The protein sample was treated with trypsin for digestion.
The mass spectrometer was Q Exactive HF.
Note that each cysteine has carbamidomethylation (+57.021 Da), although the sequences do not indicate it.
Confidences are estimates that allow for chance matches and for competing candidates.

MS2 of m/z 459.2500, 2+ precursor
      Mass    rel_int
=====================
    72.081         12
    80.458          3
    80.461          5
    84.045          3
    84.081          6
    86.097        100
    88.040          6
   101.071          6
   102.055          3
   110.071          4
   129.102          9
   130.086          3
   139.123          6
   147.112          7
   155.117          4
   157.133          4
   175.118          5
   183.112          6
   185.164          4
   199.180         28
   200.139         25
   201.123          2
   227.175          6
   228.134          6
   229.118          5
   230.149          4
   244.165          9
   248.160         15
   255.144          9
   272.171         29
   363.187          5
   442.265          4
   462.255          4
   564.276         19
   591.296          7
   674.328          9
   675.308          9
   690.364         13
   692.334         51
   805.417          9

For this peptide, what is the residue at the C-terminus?
That is lysine (K).

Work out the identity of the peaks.
147.112 (y1+ +K); 248.160 (y2+ +T); 363.187 (y3+ +D); 462.255 (y4+ +V); 591.296 (y5+ +E); 690.364 (y6+ +V); 228.134 (b2+ +NL); 129.102 (y1-H2O+); 130.086 (y1-NH3+); 230.149 (y2-H2O+); 200.139 (a2+); 201.123 (int. VE-CO); 229.118 (int. VE); 72.081 (immonium V); 84.045 (immonium E-H2O); 84.081 (immonium K-NH3); 86.097 (immonium L/I); 88.040 (immonium D); 102.055 (immonium E)

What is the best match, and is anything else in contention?
1) NLVEVDTK, probability 99%

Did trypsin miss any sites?
There are none.

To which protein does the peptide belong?
26S proteasome non-ATPase regulatory subunit 13 (C4QP66), residues 377 to 384.